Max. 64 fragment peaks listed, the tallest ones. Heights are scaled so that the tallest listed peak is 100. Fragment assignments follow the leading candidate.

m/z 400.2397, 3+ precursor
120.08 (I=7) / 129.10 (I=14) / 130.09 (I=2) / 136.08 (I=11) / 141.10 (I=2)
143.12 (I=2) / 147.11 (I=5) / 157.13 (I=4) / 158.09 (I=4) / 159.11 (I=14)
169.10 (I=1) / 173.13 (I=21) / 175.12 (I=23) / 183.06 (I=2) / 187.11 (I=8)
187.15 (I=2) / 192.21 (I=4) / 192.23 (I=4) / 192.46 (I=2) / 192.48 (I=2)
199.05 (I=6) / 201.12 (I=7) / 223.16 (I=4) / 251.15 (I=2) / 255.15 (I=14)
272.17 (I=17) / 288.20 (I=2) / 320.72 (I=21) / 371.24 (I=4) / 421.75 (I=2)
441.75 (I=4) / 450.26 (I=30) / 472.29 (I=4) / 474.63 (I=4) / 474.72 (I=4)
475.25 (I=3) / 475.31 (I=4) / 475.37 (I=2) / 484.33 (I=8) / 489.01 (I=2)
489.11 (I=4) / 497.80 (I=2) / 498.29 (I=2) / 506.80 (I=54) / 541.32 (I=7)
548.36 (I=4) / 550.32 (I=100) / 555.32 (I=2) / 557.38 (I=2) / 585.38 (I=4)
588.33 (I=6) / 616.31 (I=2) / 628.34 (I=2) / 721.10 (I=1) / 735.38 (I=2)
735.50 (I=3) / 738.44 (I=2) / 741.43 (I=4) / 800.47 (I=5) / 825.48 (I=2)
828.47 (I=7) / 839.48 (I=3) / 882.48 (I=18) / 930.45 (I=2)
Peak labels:
| m/z | ion |
|---|---|
| 175.12 | y1 +R |
| 272.17 | y2 +P |
| 371.24 | y3 +V |
| 484.33 | y4 +L |
| 320.72 | y5(2+) +R |
| 421.75 | y7(2+) +SD |
| 450.26 | y8(2+) +G |
| 506.80 | y9(2+) +L |
| 550.32 | y10(2+) +S |
| 187.11 | b2 +VS |
| 828.47 | b8 |
| 158.09 | y1-17 |
| 255.15 | y2-17 |
| 882.48 | y8-17 |
| 441.75 | y8-17(2+) |
| 497.80 | y9-18(2+) |
| 498.29 | y9-17(2+) |
| 541.32 | y10-18(2+) |
| 169.10 | b2-18 |
| 159.11 | a2 |
| 800.47 | a8 |
| 173.13 | int. SL-28 |
| 201.12 | int. SL |
Best match: VSLGSDRLVPR
Match probability: 99%
Elemental formula: C51H91N17O16
Monoisotopic mass: 1197.6830 Da
Error: +11.9 ppm
Intensity explained: 72%
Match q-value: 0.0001
Protein: Protein SLX4IP (SLX4IP, Q5VYV7)
Position in protein: 311-321
Observed mass: 1197.697 Da
Order not fixed by the main ion series: S5-D6

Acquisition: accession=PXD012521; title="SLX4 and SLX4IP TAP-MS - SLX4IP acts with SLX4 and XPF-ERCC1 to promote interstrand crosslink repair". The sample was prepared from Homo sapiens. Sample conditions: strain: HEK293T; material: cells; genotype: stable expression of C-terminal SFB-tagged SLX4IP; treatment: untreated; extract: tandem affinity purification (streptavidin and S-protein beads). Proteolytic enzyme: trypsin. Data were collected with HCD fragmentation on Q Exactive.